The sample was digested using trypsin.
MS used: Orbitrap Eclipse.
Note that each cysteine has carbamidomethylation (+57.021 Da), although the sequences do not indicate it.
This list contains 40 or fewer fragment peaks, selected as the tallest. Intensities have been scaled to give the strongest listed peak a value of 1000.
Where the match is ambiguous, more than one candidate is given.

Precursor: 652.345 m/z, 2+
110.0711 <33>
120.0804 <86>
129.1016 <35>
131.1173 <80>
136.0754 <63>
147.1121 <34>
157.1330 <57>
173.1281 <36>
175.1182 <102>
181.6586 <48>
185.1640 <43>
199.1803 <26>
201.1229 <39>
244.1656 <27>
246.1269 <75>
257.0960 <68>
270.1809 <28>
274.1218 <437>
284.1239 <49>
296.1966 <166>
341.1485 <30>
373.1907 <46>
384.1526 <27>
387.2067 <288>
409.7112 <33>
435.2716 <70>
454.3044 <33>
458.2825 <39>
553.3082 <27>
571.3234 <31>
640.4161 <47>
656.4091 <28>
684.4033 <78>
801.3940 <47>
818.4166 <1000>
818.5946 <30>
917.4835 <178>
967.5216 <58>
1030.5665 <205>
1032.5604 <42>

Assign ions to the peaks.
120.0804  imm(F)
175.1182  y1
246.1269  a2
274.1218  b2
373.1907  CLV internal
384.1526  PNGD internal
387.2067  b3
409.7112  y7^2+
435.2716  y3
801.3940  y7-17
818.4166  y7
917.4835  y8
1030.5665  y9

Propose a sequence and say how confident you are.
LCLVPNGDLFR (99%)

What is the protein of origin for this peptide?
FAD-containing monooxygenase EthA (ethA, P9WNF9), residues 293 to 303.

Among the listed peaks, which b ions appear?
b2 and b3.

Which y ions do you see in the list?
y1, y3, y7, y8 and y9.